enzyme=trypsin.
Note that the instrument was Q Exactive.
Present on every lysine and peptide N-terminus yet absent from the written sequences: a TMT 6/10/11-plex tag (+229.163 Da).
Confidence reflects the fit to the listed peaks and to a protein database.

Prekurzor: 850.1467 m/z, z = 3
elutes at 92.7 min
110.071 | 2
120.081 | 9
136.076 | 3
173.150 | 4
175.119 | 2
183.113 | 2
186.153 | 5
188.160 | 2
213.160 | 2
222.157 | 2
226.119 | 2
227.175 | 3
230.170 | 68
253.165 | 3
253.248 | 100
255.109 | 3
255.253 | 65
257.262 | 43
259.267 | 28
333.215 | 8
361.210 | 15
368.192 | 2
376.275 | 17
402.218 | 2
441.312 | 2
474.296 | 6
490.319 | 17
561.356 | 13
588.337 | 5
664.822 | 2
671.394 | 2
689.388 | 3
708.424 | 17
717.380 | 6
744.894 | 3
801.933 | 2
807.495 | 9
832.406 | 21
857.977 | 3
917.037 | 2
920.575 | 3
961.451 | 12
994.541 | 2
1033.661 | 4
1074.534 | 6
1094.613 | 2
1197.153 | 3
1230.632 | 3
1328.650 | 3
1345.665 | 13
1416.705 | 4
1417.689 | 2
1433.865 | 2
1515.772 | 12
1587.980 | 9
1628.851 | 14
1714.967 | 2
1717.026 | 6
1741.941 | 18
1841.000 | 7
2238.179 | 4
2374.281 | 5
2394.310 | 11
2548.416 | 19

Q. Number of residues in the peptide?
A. It has 18 residues.

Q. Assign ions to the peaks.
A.
230.170  whole tag
832.406  b5
2548.416  p
1741.941  b13
708.424  y4
376.275  y1
490.319  y2
361.210  b1
1628.851  b12
561.356  y3
1345.665  b9
1515.772  b11
961.451  b6
1587.980  y12
807.495  y5
120.081  F immonium
333.215  a1
1841.000  b14
717.380  b4
474.296  b2
1717.026  y13
1074.534  b7
588.337  b3
1416.705  b10
1033.661  y7
920.575  y6
1230.632  b8
689.388  a4
994.541  b15^2
664.822  b9-17^2
1094.613  y17^2

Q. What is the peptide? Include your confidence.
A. MLNEDELRDAVLLVFANK
Estimated confidence: 99%
Could also be: nothing close

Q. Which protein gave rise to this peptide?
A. ADP-ribosylation factor (KIW84_023162, A0A9D5BBI8, Pisum sativum), residues 110 to 127; it is shared, with other genes numbering 4.